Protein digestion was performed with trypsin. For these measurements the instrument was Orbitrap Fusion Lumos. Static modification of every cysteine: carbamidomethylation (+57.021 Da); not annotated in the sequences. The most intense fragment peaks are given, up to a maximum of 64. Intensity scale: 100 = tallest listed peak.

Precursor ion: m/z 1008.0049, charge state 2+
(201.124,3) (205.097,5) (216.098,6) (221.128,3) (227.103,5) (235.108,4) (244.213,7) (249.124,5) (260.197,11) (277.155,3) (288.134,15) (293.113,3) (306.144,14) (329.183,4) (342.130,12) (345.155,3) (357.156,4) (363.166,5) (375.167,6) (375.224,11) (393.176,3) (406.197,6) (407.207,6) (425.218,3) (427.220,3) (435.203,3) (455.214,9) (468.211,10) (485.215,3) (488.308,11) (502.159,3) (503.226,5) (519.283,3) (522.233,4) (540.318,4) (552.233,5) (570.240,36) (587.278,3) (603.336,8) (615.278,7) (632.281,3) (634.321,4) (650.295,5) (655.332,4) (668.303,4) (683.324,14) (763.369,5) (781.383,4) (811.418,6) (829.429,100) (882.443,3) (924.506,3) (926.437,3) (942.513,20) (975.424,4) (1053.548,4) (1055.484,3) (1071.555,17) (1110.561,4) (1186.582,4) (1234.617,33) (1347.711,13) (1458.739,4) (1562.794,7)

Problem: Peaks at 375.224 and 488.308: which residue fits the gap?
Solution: Gap 113.084: leucine or isoleucine (L/I), residue mass 113.084.

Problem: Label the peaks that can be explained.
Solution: 260.197 [y2 +IK], 375.224 [y3 +D], 488.308 [y4 +I], 603.336 [y5 +D], 829.429 [y7 +PE], 942.513 [y8 +I], 1071.555 [y9 +E], 1234.617 [y10 +Y], 1347.711 [y11 +L], 1562.794 [y13 +SQ], 205.097 [b2 +FG], 306.144 [b3 +T], 668.303 [b6 +FSQ], 781.383 [b7 +L], 1186.582 [b10 +YEI], 811.418 [y7-18], 924.506 [y8-18], 1053.548 [y9-18], 1458.739 [y12-17], 288.134 [b3-18], 435.203 [b4-18], 522.233 [b5-18], 650.295 [b6-18], 926.437 [b8-18], 1055.484 [b9-18], 216.098 [SQ internal], 221.128 [TF-28 internal], 227.103 [PE internal], 235.108 [FS internal], 249.124 [TF internal], 277.155 [LY internal], 293.113 [YE internal], 329.183 [SQL internal], 342.130 [PED internal], 345.155 [FSQ-18 internal], 363.166 [FSQ internal], 393.176 [GTFS internal], 406.197 [LYE internal], 455.214 [IPED internal], 519.283 [LYEI internal], 570.240 [PEDID internal], 683.324 [PEDIDI internal]

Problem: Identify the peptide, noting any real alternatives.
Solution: FGTFSQLYEIPEDIDIK
Conf.: 99%

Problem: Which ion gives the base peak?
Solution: The ion y7 gives the peak at m/z 829.429; it corresponds to the last 7 residues (PEDIDIK), charge 1+.